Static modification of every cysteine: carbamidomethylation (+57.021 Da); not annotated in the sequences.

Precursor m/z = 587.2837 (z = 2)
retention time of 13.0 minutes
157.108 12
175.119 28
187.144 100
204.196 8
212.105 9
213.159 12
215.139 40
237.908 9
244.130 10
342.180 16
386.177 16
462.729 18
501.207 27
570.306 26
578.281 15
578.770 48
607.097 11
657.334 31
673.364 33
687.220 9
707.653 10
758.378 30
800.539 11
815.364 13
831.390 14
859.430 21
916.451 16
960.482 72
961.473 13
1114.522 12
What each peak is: 175.119 y1 +R, 673.364 y6, 386.177 b3 +RND, 501.207 b4 +D, 815.364 b7 +NSI, 157.108 y1-H2O, 342.180 y3-NH3, 578.281 p-H2O 2+, 578.770 p-NH3 2+
Assignment: RNDDNSIPSR
Certainty: 0.90
Elemental formula: C45H76N18O19
Calculated monoisotopic mass: 1172.5534 Da
Precursor error: -0.5 ppm
Cleavages seen: 4 of 9
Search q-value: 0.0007
Species: Aquifex aeolicus
Precursor neutral mass: 1172.553 Da
Residues whose order the peaks leave open: R1-D3, N5-I7, P8-S9

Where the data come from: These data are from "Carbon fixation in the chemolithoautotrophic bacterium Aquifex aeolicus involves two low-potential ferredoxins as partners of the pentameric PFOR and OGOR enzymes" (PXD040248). Sample source (organism): Aquifex aeolicus. Conditions of this sample: strain: VF5; material: cells; medium: SME mineral medium with H2/CO2 and thiosulfate; time: late exponential phase; extract: soluble fraction. Digestion of the proteins employed trypsin. Acquisition details: instrument Q Exactive, fragmentation HCD.